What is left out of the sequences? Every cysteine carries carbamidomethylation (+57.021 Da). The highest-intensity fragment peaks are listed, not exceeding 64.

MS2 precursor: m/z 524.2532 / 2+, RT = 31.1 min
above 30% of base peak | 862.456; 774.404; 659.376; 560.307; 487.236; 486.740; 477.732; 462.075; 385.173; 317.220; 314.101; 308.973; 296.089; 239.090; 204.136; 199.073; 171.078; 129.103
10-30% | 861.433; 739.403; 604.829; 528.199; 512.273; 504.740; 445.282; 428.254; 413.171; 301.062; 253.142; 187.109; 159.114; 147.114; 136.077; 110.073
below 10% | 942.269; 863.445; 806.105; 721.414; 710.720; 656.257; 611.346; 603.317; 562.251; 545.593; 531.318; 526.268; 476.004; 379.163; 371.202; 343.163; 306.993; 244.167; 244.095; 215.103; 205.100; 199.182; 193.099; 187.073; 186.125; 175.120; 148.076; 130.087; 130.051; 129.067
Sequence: [Acetyl]-GSSDVDQLGK (prob. 0.99)
Theoretical neutral mass: 1046.4880 Da; Precursor error: +3.7 ppm; Matched intensity: 38%; Protein: Cyclin-dependent kinase 6 (CDK6, Q00534); Protein positions: 221-230; Species: Homo sapiens
What each peak is:
- y5, 560.31
- y7, 774.40
- y6, 659.38
- y2, 204.14
- y1-H2O, 129.10
- y3, 317.22
- y1, 147.11
- y8, 861.43
- y2-NH3, 187.11
- y4, 445.28
- y4-NH3, 428.25
- b2, 187.07
- y2-H2O, 186.13
- y1-NH3, 130.09
- VDQ internal, 343.16

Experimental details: This sample is of Homo sapiens origin. Digestion was done with trypsin. Fragmentation | HCD.